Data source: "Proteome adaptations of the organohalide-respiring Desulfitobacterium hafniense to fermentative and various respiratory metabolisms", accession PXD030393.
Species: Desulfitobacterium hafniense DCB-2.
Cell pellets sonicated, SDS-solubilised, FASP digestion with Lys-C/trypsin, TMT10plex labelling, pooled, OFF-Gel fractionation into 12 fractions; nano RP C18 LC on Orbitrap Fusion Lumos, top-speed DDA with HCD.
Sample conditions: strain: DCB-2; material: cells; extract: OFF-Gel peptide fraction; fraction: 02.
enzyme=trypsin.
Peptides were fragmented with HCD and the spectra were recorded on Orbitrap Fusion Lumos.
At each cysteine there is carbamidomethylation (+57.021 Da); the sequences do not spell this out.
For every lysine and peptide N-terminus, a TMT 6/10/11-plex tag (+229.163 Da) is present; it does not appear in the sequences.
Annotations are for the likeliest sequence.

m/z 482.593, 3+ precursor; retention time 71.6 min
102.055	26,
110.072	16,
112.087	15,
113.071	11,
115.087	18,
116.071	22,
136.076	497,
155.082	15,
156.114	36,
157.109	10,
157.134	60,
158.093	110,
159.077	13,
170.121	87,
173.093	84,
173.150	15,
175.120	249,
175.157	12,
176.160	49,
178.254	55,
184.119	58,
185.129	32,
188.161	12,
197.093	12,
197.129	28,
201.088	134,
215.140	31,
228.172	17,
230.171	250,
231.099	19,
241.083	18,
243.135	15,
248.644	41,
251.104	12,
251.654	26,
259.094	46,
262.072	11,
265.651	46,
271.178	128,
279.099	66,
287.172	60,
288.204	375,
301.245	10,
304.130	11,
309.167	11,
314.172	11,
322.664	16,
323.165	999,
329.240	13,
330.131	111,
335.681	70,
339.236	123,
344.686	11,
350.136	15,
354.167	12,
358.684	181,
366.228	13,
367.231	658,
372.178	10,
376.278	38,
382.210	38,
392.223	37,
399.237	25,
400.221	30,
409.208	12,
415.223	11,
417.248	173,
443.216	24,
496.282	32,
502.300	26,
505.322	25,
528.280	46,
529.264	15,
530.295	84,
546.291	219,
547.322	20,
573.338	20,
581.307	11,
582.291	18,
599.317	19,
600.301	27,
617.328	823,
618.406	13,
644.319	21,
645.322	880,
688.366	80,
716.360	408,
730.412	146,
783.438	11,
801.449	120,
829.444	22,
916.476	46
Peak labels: y1 175.120, y2 288.204, y3 417.248, y4 546.291, y5 617.328, y5²⁺ 309.167, y6 730.412, y7 801.449, y8 916.476, b1 367.231, b1²⁺ 184.119, b2 530.295, b2²⁺ 265.651, b3 645.322, b3²⁺ 323.165, b4 716.360, b4²⁺ 358.684, b5 829.444, b5²⁺ 415.223, y1-H2O 157.109, y1-NH3 158.093, y2-NH3 271.178, y3-H2O 399.237, y3-NH3 400.221, y4-H2O 528.280, y4-NH3 529.264, y5-H2O 599.317, y5-NH3 600.301, y7-H2O 783.438, y7-H2O²⁺ 392.223, a1 339.236, a2 502.300, a4 688.366, internal AI-CO 157.134, internal AE-CO 173.093, internal AI 185.129, internal AE 201.088, internal EL-CO 215.140, internal EE-CO 231.099, internal EE-H2O 241.083, internal EL 243.135, internal YD-CO 251.104, internal EE 259.094, internal YD 279.099, internal IAE 314.172, internal AEE 330.131, internal YDA 350.136, internal EEL-H2O 354.167, internal EEL 372.178, internal IAEE 443.216, imm(E) 102.055, imm(H) 110.072, imm(R-NH3) 112.087, imm(Y) 136.076, intact tag 230.171
Candidate: HYDAIAEELR (confident)
Modifications: only the fixed ones | Elemental formula: C61[13C]4H101N16[15N]O20 | Bonds covered: 9 of 9 | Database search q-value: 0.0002 | Protein's organism: Desulfitobacterium hafniense | Observed mass: 1444.757 Da | Order taken from the database: none